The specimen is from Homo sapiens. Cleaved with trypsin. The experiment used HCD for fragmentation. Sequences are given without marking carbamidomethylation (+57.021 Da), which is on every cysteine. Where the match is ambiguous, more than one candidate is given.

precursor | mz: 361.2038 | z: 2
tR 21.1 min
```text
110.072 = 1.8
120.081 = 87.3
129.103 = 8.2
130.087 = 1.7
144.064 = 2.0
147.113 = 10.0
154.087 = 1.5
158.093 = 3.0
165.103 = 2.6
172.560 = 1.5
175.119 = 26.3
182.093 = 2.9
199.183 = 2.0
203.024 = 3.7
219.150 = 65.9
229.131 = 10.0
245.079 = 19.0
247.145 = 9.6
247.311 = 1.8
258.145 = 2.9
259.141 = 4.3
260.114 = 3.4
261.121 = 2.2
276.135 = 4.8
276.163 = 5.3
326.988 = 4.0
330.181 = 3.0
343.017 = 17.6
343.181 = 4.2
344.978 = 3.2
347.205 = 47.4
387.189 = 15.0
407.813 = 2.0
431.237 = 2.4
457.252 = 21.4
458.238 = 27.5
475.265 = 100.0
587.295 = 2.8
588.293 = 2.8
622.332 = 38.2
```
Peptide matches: {"VFQATR": "firm, 99%"}
Modified residues: none | Calculated monoisotopic mass: 720.3919 Da | Precursor mass error: +1.6 ppm | Intensity explained: 78% | Bonds covered: 4 of 5 | Protein match: Protein-arginine deiminase type-4 (PADI4, Q9UM07) | Neutral mass: 720.393 Da
Ions assigned: {"120.08": "imm. F", "158.09": "y(1)-NH3+", "175.12": "y(1)+", "219.15": "a(2)+", "229.13": "b(2)-H2O+", "247.15": "b(2)+", "259.14": "y(2)-NH3+", "276.14": "int FQ", "330.18": "y(3)-NH3+", "347.21": "y(3)+", "457.25": "y(4)-H2O+", "458.24": "y(4)-NH3+", "475.27": "y(4)+", "622.33": "y(5)+"}